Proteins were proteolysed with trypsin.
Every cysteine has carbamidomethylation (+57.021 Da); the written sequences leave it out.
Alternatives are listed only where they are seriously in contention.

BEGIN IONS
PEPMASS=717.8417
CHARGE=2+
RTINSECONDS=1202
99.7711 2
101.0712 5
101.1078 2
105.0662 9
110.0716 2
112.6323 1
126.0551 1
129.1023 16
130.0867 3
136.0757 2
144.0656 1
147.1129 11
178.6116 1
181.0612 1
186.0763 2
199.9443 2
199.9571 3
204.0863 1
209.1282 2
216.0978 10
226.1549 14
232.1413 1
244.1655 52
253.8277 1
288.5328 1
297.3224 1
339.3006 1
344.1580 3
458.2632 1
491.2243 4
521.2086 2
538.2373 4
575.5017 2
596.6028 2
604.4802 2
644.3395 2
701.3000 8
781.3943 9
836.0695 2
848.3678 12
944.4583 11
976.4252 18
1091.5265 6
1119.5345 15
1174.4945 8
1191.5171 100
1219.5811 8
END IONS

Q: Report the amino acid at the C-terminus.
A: Lysine (K)

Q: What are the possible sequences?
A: SQQFYHREDPK
How sure: 99%

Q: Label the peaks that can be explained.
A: imm(Q) at 101.07, imm(K) at 101.11, imm(H) at 110.07, y1-H2O at 129.10, y1-NH3 at 130.09, imm(Y) at 136.08, y1 at 147.11, b2 at 216.10, y2-H2O at 226.15, y2 at 244.17, b3 at 344.16, b4 at 491.22, internal HRED at 538.24, y5 at 644.34, y6 at 781.39, y7 at 944.46, y8 at 1091.53, b9-NH3 at 1174.49, b9 at 1191.52, y9 at 1219.58